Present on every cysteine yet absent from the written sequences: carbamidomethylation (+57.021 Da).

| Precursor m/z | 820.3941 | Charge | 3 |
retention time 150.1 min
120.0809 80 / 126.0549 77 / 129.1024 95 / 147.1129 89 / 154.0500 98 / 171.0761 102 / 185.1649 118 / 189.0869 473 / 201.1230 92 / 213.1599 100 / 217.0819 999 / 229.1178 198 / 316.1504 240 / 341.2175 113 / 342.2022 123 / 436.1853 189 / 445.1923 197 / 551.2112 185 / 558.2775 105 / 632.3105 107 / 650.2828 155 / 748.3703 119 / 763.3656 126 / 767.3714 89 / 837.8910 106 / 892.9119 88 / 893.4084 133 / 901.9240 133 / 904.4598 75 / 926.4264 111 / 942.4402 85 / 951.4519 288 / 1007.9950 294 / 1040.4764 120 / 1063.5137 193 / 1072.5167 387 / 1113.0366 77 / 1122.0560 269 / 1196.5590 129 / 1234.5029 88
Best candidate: SEVELVQIVIDGVNYLVDCEK, carrying a calcium ion in place of two protons (+37.947 Da) at an undetermined site (confidence 90%)
From protein: Creatine kinase S-type, mitochondrial (Ckmt2, Q6P8J7); Location: 379-399; Taxon: Mus musculus
Fragment assignments:
120.0809 80 (?) / 126.0549 77 (?) / 129.1024 95 (y1-H2O) / 147.1129 89 (y1) / 154.0500 98 (?) / 171.0761 102 (?) / 185.1649 118 (internal LV-CO) / 189.0869 473 (a2) / 201.1230 92 (internal EV-CO) / 213.1599 100 (internal LV) / 217.0819 999 (b2) / 229.1178 198 (internal EV) / 316.1504 240 (b3) / 341.2175 113 (internal LVQ) / 342.2022 123 (internal VEL) / 436.1853 189 (y3) / 445.1923 197 (b4) / 551.2112 185 (y4) / 558.2775 105 (b5) / 632.3105 107 (?) / 650.2828 155 (y5) / 748.3703 119 (y19^3) / 763.3656 126 (y6) / 767.3714 89 (?) / 837.8910 106 (y14^2) / 892.9119 88 (y15-H2O^2) / 893.4084 133 (y15-NH3^2) / 901.9240 133 (y15^2) / 904.4598 75 (?) / 926.4264 111 (y7) / 942.4402 85 (y16-H2O^2) / 951.4519 288 (y16^2) / 1007.9950 294 (y17^2) / 1040.4764 120 (y8) / 1063.5137 193 (y18-H2O^2) / 1072.5167 387 (y18^2) / 1113.0366 77 (y19-H2O^2) / 1122.0560 269 (y19^2) / 1196.5590 129 (y10) / 1234.5029 88 (?)

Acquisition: Taxonomy: Mus musculus. Sample conditions: genotype: wild type; material: heart; extract: integral membrane fraction (carbonate-extracted); time: adult. Digestion: trypsin.